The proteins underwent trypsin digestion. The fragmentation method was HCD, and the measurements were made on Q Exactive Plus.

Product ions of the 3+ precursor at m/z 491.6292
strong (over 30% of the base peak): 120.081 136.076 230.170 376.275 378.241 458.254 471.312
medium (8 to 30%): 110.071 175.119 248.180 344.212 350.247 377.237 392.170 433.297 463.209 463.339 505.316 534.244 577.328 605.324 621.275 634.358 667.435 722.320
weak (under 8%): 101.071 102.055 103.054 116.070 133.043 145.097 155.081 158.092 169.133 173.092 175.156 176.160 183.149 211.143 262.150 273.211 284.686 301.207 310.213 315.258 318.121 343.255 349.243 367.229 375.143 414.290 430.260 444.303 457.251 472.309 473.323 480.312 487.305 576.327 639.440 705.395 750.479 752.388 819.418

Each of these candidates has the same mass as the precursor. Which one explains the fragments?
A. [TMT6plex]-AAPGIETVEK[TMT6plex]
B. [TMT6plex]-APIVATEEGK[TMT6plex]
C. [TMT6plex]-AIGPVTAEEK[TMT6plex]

[TMT6plex]-AIGPVTAEEK[TMT6plex], option C. Compare the matched b and y ions: 3 for A, 3 for B and 8 for C.

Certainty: very high
What each peak is:
102.055: immonium E
230.170: whole tag
273.211: a1
301.207: b1
376.275: y1
414.290: b2
471.312: b3
487.305: y2-H2O
505.316: y2
634.358: y3
639.440: a5
667.435: b5
705.395: y4
Probable co-eluting peptide: [TMT6plex]-NNFFTSAAGC[Carbamidomethyl]R/3 at m/z 491.91, with y1 175.119, y3 392.170, b2 458.254, y4 463.209, y5 534.244, b3 605.324, y6 621.275, y7 722.320, b4 752.388